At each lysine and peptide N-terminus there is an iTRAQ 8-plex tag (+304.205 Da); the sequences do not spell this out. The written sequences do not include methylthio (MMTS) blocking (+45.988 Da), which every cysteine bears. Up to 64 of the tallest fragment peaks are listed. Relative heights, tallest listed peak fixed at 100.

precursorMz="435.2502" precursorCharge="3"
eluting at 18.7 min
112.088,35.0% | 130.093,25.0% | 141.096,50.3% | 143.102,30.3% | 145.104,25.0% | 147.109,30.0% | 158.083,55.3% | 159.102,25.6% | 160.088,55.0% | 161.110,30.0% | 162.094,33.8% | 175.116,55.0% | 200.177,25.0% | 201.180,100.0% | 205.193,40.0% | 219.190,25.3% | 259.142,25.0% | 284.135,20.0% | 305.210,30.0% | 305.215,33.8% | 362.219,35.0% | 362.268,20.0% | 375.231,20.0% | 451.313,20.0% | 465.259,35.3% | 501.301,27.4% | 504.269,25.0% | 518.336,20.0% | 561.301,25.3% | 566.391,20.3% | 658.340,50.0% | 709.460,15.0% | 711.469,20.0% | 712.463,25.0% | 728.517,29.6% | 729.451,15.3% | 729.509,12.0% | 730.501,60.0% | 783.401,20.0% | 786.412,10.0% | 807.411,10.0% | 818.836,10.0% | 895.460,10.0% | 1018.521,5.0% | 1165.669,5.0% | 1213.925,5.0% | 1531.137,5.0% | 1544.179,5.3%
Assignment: GRQPGEVTR
Probability correct: 0.99
Lower-ranked matches: none
Mods: only the fixed ones; Chemical formula: C47[13C]7H94N19[15N]O17; Monoisotopic mass: 1302.7311 Da; Mass error: -1.8 ppm; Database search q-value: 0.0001; Species: Homo sapiens; Precursor neutral mass: 1302.729 Da
Fragment matches:
ion	m/z
y1	175.116
y3	375.231
y4	504.269
y5	561.301
y6	658.340
y7	786.412
b2	518.336
b6++	465.259
y2-NH3	259.142
b2-NH3	501.301
imm. R-NH3	112.088
intact tag	305.210

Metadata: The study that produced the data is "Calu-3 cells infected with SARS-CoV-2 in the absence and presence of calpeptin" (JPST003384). Sample source (organism): Homo sapiens. The sample: strain: Calu-3; material: cells. Protein digestion was performed with trypsin. MS used: TripleTOF 5600.